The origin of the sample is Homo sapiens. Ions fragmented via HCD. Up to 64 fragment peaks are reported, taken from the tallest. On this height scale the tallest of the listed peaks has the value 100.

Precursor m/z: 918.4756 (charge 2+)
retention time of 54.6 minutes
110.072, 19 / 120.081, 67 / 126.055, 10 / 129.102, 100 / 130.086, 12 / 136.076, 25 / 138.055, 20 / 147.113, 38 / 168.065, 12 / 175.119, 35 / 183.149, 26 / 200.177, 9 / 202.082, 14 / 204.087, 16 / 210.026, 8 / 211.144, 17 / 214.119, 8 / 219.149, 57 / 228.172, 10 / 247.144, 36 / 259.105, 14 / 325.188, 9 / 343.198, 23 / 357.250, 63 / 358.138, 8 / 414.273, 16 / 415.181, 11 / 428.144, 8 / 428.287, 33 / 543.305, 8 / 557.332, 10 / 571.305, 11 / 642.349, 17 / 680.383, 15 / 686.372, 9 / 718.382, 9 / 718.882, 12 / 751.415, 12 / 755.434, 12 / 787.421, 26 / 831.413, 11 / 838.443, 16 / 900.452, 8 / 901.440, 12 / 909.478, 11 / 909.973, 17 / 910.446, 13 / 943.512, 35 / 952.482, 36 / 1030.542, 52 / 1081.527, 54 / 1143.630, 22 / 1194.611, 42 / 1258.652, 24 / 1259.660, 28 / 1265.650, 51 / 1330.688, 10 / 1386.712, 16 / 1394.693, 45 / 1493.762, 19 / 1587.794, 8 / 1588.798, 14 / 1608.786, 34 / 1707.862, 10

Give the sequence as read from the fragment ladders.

Taking the precursor at m/z 918.4756 with its charge of 2+, we get a neutral mass of 1834.937 Da.

From a start of water plus a proton (19.018), the y ions read from the C-terminal end:
y1 175.119: +156.101 = R
y ion 680.383: +505.264 = residues not identified by this step
y ion 751.415: +71.032 = A
y ion 838.443: +87.028 = S
y ion 952.482: +114.039 = N
y ion 1081.527: +129.045 = E
y ion 1194.611: +113.084 = L/I
y ion 1265.650: +71.039 = A
y ion 1394.693: +129.043 = E
y ion 1493.762: +99.069 = V
y ion 1608.786: +115.024 = D
y ion 1707.862: +99.076 = V
Spacing between the final y ion and MH+: 128.08 = K

We read the b series from the N-terminus, starting from a proton (1.007):
b2 228.172: +227.165 = a gap (could be K + V, in either order)
b3 343.198: +115.026 = D
b5 571.305: +228.107 = a gap (could be D + L/I, or E + V, or M + P, in either order)
b6 642.349: +71.044 = A
b7 755.434: +113.085 = L/I

The steps fix KVDVEALENSA[gap 505.264]R, where a mass stands for residues that they leave open. Any L could be I.

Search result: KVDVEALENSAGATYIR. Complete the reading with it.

GATYI accounts for the 505.264 gap (calc. 505.254).
The peptide's calculated mass is 1834.942 Da.

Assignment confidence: very strong
Peak identities: 175.12 -> y1; 680.38 -> y6; 751.42 -> y7; 838.44 -> y8; 952.48 -> y9; 1081.53 -> y10; 1194.61 -> y11; 1265.65 -> y12; 1394.69 -> y13; 1493.76 -> y14; 1608.79 -> y15; 1707.86 -> y16; 228.17 -> b2; 343.20 -> b3; 571.31 -> b5; 642.35 -> b6; 755.43 -> b7; 831.41 -> b16^2+; 211.14 -> b2-NH3; 325.19 -> b3-H2O; 200.18 -> a2; 909.48 -> parent-H2O^2+; 909.97 -> parent-NH3^2+; 415.18 -> int DVEA; 136.08 -> imm. Y